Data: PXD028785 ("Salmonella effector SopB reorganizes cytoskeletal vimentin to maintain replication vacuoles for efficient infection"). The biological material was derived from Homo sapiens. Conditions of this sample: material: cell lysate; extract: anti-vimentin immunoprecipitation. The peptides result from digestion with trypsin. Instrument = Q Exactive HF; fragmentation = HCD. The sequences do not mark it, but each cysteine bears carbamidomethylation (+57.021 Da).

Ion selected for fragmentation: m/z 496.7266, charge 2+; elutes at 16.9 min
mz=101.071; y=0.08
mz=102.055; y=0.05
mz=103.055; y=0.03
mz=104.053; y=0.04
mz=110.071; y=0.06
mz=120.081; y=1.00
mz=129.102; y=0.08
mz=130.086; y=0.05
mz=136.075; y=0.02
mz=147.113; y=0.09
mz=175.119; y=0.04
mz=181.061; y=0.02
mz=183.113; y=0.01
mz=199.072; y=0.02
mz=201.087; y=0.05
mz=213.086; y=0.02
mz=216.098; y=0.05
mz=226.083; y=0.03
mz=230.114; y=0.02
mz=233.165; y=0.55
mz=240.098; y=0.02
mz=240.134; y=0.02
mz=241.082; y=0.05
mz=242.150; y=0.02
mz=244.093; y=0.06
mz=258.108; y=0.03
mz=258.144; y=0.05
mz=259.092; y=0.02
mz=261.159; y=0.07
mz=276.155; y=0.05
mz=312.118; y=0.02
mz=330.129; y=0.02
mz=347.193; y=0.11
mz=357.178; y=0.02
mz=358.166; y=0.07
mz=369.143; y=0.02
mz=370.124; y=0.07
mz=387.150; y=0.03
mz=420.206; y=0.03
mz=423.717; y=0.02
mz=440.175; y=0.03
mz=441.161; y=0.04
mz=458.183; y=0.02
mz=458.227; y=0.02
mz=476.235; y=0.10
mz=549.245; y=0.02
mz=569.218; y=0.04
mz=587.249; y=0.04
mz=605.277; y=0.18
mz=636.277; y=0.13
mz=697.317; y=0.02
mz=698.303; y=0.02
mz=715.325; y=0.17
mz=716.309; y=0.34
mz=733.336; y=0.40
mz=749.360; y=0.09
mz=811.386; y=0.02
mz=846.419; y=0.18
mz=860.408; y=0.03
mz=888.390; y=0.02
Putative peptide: NEISEMNR (prob. 90%)
Modified residues: none
Molecular formula: C38H65N13O16S
Backbone bonds with an ion: 5 of 7
Protein: Keratin, type II cytoskeletal 7 (KRT7, P08729)
Species: Homo sapiens
Order taken from the database: N1-E2, M6-N7
Fragment annotation:
102.055: imm. E
104.053: imm. M
175.119: y1
216.098: a2
226.083: b2-H2O
244.093: b2
357.178: b3
420.206: y3
549.245: y4
636.277: y5
749.360: y6